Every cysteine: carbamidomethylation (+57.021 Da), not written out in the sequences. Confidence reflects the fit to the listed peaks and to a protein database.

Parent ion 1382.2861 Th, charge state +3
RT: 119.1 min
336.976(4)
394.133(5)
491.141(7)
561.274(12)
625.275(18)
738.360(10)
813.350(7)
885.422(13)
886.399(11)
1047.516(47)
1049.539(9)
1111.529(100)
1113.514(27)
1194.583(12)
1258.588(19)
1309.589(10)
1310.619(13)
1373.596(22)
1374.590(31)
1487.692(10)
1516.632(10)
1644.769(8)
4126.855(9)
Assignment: SLGQNPSESELQDMINEVDADNNGTIDFPEFLTMM(+15.99)AR
Confidence in the match: 0.30
Alternatives: SLGQNPSESELQDMINEVDADNNGTIDFPEFLTM(+15.99)MAR, 0.30
Fragment assignments for the first candidate:
336.976(4) = ?
394.133(5) = ?
491.141(7) = ?
561.274(12) = y5-CH4SO
625.275(18) = y5
738.360(10) = y6
813.350(7) = ?
885.422(13) = y7
886.399(11) = ?
1047.516(47) = y9-CH4SO
1049.539(9) = ?
1111.529(100) = y9
1113.514(27) = ?
1194.583(12) = y10-CH4SO
1258.588(19) = y10
1309.589(10) = ?
1310.619(13) = ?
1373.596(22) = y11
1374.590(31) = y11 13C
1487.692(10) = ?
1516.632(10) = b14
1644.769(8) = y14
4126.855(9) = ?

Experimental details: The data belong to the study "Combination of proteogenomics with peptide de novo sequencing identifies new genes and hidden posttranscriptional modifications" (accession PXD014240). Derived from Sordaria macrospora. The sample: strain: R19027 (wild type); genotype: wild type; genome: PRJNA391581; material: mycelium; time: 7 days; medium: BMM liquid medium; method: trypsin digestion, pH 8. Peptides were generated by digestion with trypsin.